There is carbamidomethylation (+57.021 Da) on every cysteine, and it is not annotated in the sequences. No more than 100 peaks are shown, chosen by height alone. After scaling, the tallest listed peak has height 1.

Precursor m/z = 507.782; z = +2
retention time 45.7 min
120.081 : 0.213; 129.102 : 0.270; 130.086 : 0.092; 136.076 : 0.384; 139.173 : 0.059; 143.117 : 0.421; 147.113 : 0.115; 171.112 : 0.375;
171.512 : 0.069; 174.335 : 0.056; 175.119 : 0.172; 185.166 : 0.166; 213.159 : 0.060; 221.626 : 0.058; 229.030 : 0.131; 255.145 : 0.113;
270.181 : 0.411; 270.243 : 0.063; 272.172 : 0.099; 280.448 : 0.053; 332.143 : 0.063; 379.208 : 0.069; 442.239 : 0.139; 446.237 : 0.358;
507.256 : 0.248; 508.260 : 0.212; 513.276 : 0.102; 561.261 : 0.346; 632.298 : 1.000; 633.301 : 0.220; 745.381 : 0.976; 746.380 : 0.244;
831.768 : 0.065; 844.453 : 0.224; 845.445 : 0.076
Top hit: GLVLADSSPR
Estimated confidence: near certain
Modified residues: none
Bond coverage: 7 of 9
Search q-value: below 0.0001
Organism: Homo sapiens
Neutral mass: 1013.549 Da
Annotation: 175.119 y1+; 272.172 y2+; 446.237 y4+; 561.261 y5+; 632.298 y6+; 745.381 y7+; 844.453 y8+; 171.112 b2+; 270.181 b3+; 255.145 y2-NH3+; 143.117 a2+; 185.166 int LV-CO; 213.159 int LV; 633.301 y6+ iso1; 746.380 y7+ iso1

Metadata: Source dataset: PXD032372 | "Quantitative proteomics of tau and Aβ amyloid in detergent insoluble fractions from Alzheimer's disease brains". The analysed material came from Homo sapiens. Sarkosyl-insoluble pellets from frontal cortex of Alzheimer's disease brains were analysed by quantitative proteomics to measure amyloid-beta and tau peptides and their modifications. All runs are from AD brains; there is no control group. Experimental condition: material: frontal cortex; clinical group: Alzheimer's disease. Digestion enzyme: trypsin. The peptide ions were fragmented by HCD; the mass spectrometer was Orbitrap Eclipse.